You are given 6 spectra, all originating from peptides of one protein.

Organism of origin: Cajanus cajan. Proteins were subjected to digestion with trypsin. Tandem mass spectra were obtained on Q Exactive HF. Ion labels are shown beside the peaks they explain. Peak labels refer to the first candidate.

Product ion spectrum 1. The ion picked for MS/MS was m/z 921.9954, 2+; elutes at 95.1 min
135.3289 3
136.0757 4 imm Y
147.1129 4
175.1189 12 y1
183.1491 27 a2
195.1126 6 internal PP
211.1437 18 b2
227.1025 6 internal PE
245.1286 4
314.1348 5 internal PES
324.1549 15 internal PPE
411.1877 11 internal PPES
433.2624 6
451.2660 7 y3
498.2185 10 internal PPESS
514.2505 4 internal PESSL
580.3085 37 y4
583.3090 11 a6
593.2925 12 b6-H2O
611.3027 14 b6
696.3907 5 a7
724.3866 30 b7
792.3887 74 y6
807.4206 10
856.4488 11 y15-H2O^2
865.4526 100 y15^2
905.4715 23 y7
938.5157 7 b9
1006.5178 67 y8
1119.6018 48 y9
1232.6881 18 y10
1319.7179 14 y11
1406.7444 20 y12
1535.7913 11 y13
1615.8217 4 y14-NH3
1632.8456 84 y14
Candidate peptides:
1. IPPESSLITIPDEIYR - confident

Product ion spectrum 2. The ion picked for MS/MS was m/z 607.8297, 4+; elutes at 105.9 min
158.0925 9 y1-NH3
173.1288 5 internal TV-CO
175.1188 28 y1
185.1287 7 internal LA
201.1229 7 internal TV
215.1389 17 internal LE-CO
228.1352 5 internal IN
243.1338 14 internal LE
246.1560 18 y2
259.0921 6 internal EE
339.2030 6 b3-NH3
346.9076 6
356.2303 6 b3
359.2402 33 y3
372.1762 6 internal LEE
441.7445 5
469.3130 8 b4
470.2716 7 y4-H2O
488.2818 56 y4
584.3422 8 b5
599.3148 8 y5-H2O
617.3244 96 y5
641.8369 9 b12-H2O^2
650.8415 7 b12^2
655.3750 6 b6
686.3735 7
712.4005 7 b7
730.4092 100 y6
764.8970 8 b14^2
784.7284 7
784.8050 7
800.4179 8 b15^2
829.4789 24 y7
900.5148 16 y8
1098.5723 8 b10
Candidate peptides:
1. KINIDAGKEETTVEAVLEELAR - confident

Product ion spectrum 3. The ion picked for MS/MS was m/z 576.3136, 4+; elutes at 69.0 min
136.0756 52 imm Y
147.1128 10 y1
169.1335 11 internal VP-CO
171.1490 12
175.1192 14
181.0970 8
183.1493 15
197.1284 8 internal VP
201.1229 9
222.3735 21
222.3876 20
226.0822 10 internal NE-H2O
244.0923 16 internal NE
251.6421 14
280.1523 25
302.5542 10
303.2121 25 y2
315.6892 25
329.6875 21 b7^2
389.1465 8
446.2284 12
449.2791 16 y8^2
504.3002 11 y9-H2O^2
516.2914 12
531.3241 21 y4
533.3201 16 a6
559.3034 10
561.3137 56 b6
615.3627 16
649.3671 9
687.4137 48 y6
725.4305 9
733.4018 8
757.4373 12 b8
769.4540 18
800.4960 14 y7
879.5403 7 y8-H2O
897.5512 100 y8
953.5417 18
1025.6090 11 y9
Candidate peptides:
1. GPLHGVPVNENYQPLGVIDRK - confident

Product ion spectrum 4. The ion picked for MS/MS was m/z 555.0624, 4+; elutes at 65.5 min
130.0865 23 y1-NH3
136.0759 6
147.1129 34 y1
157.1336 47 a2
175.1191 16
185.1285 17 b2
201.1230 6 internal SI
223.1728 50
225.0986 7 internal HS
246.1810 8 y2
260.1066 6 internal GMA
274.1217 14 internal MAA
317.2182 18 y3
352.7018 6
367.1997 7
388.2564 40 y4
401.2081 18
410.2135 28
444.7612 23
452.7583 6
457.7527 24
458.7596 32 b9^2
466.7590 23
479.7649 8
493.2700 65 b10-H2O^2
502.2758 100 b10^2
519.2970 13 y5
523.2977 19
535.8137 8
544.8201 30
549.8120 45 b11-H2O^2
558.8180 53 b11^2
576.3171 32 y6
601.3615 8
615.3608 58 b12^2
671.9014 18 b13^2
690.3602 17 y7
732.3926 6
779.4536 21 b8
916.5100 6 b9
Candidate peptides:
1. ALGGNRPIHSILIANNGMAAVK - confident

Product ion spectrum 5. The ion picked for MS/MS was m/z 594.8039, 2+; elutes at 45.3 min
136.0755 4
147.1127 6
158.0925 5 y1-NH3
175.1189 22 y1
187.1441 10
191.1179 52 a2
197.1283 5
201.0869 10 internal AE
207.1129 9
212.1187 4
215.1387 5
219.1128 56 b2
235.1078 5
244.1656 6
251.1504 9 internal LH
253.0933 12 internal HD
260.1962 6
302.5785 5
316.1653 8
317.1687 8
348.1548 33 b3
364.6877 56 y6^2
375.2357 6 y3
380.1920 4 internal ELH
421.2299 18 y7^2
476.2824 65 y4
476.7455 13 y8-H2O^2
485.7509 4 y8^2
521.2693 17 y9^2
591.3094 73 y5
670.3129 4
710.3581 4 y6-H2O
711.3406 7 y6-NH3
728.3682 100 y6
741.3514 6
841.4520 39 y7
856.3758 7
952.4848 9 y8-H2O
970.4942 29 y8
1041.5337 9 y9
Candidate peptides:
1. FAELHDTSLR - confident

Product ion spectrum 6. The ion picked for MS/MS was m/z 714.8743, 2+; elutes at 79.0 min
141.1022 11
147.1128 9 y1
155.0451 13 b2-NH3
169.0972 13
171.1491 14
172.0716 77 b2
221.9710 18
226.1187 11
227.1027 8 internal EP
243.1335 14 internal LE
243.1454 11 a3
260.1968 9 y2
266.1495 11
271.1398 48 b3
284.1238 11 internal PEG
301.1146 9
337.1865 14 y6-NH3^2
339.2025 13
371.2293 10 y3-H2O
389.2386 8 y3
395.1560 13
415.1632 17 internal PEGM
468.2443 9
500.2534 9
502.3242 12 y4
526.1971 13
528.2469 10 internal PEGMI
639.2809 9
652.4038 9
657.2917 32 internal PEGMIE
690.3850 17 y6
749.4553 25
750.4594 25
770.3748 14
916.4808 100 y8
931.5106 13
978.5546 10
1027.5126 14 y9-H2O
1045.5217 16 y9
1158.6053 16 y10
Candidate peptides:
1. GNVLEPEGMIEIK - confident

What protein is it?
Acetyl-CoA carboxylase (KK1_025241, A0A151SDE1).